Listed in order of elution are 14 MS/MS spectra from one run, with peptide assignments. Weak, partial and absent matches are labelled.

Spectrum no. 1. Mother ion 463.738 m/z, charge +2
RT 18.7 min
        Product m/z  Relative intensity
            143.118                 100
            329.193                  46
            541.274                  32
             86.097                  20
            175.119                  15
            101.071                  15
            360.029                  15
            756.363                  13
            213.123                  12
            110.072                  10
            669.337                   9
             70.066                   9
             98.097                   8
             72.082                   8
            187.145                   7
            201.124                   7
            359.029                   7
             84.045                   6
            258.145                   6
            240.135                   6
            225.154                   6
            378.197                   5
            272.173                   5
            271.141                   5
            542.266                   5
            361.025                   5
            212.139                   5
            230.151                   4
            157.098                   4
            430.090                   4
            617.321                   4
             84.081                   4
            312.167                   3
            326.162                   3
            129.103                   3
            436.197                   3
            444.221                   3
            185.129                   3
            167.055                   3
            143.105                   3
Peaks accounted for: no assignments
Peptide candidates: no confident match
Neutral mass: 925.461 Da

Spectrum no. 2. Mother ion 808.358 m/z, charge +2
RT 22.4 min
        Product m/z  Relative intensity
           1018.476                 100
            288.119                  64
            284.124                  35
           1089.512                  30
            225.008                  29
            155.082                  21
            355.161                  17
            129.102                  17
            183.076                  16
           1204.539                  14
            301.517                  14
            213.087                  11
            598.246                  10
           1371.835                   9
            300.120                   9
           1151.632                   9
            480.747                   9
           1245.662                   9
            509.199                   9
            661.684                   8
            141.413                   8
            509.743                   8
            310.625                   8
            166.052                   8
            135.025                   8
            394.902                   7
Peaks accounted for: {"1018.476": "y11", "509.743": "y11^2+", "1089.512": "y12", "1204.539": "y13", "598.246": "b7", "509.199": "b6-H2O", "284.124": "int. ADP", "355.161": "int. ADPA"}
Peptide candidates:
1. GADPADAPC(+57.02)TGAAATGGR - tentative
Neutral mass: 1614.701 Da

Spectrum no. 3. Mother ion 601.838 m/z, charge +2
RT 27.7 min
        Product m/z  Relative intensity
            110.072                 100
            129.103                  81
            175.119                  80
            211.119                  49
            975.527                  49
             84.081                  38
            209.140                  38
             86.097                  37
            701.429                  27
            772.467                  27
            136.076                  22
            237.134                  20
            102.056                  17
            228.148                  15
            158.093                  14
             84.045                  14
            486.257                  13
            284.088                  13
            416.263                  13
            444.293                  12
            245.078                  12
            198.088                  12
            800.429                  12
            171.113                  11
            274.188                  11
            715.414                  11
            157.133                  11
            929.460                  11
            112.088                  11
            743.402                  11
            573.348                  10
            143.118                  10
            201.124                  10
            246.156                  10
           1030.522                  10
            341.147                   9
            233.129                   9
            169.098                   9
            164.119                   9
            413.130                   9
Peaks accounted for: {"175.119": "y1", "715.414": "y7", "975.527": "y9", "228.148": "b2", "800.429": "b8", "158.093": "y1-NH3", "211.119": "b2-NH3", "84.045": "E-H2O immonium", "86.097": "L/I immonium", "102.056": "E immonium", "112.088": "R-NH3 immonium", "136.076": "Y immonium"}
Peptide candidates:
1. ARPYLGAAVER - fair
Neutral mass: 1201.661 Da

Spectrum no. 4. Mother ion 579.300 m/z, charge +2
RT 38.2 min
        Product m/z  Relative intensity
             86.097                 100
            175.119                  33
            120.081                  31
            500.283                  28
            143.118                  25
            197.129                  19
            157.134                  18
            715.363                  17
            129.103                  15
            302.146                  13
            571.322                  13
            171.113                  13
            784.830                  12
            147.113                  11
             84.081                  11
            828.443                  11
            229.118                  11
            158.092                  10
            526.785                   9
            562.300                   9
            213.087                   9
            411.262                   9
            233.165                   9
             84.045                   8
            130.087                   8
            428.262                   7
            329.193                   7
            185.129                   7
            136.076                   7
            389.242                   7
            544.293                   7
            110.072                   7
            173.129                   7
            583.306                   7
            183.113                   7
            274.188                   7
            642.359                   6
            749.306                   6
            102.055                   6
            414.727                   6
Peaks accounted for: {"175.119": "y1", "571.322": "y5", "642.359": "y6", "828.443": "y7", "414.727": "y7^2+", "158.092": "y1-NH3", "183.113": "b2-H2O", "173.129": "a2", "84.045": "E-H2O immonium", "86.097": "L/I immonium", "102.055": "E immonium"}
Peptide candidates:
1. LSEWAPVAER - fair
Neutral mass: 1156.585 Da

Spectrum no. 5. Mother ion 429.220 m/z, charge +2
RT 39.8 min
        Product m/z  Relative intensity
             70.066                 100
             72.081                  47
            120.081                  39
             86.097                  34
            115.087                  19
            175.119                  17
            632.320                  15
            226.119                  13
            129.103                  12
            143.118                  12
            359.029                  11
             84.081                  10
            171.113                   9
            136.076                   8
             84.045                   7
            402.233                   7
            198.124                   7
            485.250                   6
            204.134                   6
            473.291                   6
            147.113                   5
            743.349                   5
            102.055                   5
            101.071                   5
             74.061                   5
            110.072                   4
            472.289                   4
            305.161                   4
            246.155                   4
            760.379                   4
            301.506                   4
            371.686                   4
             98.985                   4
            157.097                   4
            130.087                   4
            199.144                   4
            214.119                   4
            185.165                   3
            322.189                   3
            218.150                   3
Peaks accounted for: no assignments
Peptide candidates: unknown
Neutral mass: 856.425 Da

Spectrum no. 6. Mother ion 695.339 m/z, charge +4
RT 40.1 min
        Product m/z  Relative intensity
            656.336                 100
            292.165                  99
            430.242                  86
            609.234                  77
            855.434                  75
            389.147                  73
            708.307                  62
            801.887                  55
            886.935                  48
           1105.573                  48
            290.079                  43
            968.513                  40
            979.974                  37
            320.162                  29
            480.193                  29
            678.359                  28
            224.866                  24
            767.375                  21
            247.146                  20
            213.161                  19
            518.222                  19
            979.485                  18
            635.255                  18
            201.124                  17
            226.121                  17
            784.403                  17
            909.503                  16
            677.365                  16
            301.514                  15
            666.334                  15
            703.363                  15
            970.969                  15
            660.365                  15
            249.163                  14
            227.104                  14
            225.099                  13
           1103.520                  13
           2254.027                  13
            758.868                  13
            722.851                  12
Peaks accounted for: no assignments
Peptide candidates: unidentified
Neutral mass: 2777.327 Da

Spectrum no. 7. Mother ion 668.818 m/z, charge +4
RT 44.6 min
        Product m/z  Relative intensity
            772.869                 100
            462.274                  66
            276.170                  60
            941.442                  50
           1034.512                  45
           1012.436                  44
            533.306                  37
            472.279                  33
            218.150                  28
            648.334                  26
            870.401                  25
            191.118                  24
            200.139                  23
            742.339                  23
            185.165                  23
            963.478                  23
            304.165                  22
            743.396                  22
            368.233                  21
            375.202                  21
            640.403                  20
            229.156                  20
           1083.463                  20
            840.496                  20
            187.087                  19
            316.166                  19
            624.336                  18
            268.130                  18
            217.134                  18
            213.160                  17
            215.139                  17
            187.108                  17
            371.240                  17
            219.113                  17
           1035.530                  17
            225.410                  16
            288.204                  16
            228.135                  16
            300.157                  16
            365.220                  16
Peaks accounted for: no assignments
Peptide candidates: unidentified
Neutral mass: 2671.243 Da

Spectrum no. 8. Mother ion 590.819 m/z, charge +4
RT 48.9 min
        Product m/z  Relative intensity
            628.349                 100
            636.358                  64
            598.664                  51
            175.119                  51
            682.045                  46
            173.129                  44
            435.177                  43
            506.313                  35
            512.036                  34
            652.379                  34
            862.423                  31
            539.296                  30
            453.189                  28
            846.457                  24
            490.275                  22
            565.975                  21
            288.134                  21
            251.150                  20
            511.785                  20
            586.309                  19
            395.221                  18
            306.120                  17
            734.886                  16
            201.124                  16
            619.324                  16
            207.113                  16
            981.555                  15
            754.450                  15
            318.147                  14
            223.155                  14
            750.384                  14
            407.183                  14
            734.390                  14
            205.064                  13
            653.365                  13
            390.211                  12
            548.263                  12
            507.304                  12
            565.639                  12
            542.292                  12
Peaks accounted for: no assignments
Peptide candidates: no reliable match
Neutral mass: 2359.247 Da

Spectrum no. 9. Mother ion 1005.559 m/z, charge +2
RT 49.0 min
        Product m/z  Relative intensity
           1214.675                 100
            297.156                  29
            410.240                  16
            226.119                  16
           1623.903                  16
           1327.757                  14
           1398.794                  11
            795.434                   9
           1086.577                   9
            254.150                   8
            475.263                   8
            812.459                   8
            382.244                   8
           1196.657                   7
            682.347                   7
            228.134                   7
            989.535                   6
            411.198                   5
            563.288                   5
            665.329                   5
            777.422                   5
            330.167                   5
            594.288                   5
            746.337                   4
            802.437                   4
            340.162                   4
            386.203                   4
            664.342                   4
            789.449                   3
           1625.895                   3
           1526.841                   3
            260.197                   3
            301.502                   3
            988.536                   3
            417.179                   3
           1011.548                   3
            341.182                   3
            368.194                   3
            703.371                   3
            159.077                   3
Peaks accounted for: no assignments
Peptide candidates: unidentified
Neutral mass: 2009.103 Da

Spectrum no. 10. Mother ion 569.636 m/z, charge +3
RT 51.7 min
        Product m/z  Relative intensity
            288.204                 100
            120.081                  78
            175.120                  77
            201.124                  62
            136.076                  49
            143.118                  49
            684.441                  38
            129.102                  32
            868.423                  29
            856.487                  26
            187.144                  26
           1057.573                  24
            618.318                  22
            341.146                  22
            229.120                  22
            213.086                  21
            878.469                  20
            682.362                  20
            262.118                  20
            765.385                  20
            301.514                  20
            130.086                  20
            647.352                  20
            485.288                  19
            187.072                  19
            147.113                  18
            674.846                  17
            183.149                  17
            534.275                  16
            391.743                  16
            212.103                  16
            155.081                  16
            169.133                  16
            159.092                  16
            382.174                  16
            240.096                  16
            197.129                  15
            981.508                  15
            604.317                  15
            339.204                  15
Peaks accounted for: {"175.120": "y1", "288.204": "y2", "682.362": "y6", "868.423": "y8", "981.508": "y9", "229.120": "b2", "201.124": "a2"}
Peptide candidates:
1. DLQQQLIADAGHELR - fair
Neutral mass: 1705.886 Da

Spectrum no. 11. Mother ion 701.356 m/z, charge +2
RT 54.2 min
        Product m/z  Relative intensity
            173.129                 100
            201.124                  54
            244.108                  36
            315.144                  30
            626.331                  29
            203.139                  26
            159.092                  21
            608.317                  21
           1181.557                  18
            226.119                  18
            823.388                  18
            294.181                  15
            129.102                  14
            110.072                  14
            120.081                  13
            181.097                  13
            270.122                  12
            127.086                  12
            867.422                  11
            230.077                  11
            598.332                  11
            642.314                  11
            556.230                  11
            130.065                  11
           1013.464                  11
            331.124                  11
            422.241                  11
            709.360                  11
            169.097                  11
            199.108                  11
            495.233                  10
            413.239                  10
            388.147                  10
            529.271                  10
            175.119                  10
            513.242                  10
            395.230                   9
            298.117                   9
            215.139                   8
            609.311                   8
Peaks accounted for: no assignments
Peptide candidates: unassigned
Neutral mass: 1400.697 Da

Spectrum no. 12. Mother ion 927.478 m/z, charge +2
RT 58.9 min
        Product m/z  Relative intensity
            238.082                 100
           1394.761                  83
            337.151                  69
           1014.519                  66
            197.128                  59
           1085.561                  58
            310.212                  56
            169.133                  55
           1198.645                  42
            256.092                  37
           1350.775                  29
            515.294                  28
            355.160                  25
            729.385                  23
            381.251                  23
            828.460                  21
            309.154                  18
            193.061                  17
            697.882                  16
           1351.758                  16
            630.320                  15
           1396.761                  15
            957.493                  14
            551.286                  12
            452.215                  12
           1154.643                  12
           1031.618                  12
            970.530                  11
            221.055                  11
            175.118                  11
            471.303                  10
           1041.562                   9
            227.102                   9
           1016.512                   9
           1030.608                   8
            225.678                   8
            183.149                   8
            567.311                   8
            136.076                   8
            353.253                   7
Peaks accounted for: no assignments
Peptide candidates: no confident match
Neutral mass: 1852.941 Da

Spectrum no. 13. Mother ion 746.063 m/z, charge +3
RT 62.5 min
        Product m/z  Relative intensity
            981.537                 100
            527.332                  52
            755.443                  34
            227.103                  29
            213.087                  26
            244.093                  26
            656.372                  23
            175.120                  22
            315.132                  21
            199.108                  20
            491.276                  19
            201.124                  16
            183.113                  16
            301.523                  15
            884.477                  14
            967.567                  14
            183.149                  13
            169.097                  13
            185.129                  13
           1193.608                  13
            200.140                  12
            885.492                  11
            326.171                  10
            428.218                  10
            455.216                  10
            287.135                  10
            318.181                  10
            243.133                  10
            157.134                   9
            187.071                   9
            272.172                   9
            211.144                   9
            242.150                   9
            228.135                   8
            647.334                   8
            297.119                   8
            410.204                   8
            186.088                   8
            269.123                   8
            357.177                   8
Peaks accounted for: no assignments
Peptide candidates: not identified
Neutral mass: 2235.167 Da

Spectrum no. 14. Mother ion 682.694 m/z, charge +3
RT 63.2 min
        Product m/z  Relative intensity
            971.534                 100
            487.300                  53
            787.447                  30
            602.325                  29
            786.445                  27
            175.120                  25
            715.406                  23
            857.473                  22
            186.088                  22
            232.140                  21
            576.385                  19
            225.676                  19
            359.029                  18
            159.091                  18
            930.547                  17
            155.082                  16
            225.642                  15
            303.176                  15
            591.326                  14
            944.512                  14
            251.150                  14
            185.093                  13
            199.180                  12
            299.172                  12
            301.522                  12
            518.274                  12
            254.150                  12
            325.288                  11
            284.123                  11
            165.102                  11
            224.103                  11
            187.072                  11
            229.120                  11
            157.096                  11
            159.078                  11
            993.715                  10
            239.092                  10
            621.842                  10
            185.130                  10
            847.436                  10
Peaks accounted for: no assignments
Peptide candidates: unidentified
Neutral mass: 2045.060 Da

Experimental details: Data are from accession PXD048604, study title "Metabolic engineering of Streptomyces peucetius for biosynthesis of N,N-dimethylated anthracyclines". Sample organism: Streptomyces peucetius subsp. caesius. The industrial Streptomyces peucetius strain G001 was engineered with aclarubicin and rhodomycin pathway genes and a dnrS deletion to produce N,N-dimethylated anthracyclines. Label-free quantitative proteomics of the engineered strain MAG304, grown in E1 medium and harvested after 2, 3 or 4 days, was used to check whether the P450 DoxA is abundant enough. The enzyme used for digestion was trypsin. Spectra were acquired by HCD fragmentation; the instrument was Q Exactive HF.